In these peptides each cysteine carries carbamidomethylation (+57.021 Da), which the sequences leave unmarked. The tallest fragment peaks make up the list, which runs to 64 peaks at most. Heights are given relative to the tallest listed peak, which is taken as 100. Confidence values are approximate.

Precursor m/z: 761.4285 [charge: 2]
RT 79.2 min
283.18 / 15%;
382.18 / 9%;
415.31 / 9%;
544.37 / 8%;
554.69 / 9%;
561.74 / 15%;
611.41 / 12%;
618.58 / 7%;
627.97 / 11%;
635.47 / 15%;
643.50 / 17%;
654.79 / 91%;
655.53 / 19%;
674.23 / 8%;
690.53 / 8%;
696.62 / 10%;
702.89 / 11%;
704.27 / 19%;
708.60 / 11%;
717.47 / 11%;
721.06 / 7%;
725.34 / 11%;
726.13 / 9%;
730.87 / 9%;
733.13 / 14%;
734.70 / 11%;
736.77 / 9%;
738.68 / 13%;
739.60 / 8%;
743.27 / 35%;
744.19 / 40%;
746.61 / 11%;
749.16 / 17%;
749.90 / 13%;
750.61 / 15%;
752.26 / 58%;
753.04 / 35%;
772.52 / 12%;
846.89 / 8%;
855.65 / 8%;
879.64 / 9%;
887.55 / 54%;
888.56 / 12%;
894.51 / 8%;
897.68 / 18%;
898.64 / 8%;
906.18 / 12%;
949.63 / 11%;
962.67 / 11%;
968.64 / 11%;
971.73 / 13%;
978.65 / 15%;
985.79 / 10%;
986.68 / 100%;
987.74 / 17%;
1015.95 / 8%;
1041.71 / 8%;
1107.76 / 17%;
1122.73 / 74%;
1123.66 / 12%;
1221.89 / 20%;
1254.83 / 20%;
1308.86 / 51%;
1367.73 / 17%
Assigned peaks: 415.31 is y3 +FIK[+8.0142], 544.37 is y4 +E, 643.50 is y5 +V, 772.52 is y6 +E, 887.55 is y7 +D, 986.68 is y8 +V, 1122.73 is y9 +K[+8.0142], 1221.89 is y10 +V, 611.41 is y10²⁺, 1308.86 is y11 +S, 654.79 is y11²⁺, 635.47 is b6, 750.61 is b7 +D, 879.64 is b8 +E, 978.65 is b9 +V, 1107.76 is b10 +E, 1254.83 is b11 +F, 627.97 is b11²⁺, 1367.73 is b12 +I, 968.64 is y8-H2O, 283.18 is b3-H2O, 618.58 is b6-NH3, 752.26 is p-H2O²⁺, 888.56 is y7+i, 987.74 is y8+i, 1123.66 is y9+i
Candidates:
#1 NVSVK[+8.0142]VDEVEFIK[+8.0142], 99%
Chemical formula: C56[13C]12H112N12[15N]4O22
Mass error: +0.2 ppm
Share of listed intensity explained: 59%
Cleavages seen: 11 of 12
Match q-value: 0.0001
Residues whose order the peaks leave open: N1-V2

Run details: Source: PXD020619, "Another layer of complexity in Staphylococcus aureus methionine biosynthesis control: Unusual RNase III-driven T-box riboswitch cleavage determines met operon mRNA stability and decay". The sample is from Staphylococcus aureus subsp. aureus str. Newman. The digestion used trypsin. Tandem mass spectra were obtained by CID. Fragment tolerance: 0.5 m/z.